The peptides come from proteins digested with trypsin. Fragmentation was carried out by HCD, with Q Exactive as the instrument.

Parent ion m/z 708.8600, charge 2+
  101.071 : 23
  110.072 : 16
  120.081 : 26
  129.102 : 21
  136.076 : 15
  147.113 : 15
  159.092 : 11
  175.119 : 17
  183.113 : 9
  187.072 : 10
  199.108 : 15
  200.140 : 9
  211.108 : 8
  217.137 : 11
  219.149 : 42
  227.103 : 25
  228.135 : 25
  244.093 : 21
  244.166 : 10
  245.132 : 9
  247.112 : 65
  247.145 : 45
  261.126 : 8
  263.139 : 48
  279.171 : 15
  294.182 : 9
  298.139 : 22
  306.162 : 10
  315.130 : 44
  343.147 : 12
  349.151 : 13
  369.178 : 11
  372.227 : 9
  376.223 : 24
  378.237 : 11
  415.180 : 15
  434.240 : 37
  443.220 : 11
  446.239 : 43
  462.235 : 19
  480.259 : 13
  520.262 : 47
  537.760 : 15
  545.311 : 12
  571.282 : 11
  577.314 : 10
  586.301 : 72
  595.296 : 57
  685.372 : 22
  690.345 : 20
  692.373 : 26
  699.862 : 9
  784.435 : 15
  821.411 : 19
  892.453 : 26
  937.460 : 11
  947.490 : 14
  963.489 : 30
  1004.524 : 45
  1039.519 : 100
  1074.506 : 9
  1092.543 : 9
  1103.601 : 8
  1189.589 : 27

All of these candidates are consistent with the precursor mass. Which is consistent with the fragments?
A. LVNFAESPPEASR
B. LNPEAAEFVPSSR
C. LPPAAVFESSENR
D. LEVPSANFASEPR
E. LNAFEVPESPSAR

LNPEAAEFVPSSR, labeled B. Looking at matched b and y ions, we get 3 for A, 11 for B, 1 for C, 1 for D and 5 for E.

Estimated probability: 99%
Labelled peaks: Imm-F 120.081, y1 175.119, a2 200.140, b2-NH3 211.108, b2 228.135, internal-PEA 298.139, internal-PEAA 369.178, y4 446.239, y10-H2O^2 537.760, y5 545.311, y11^2 595.296, y6 692.373, p-H2O^2 699.862, y7 821.411, y8 892.453, y9 963.489, y10 1092.543, y11 1189.589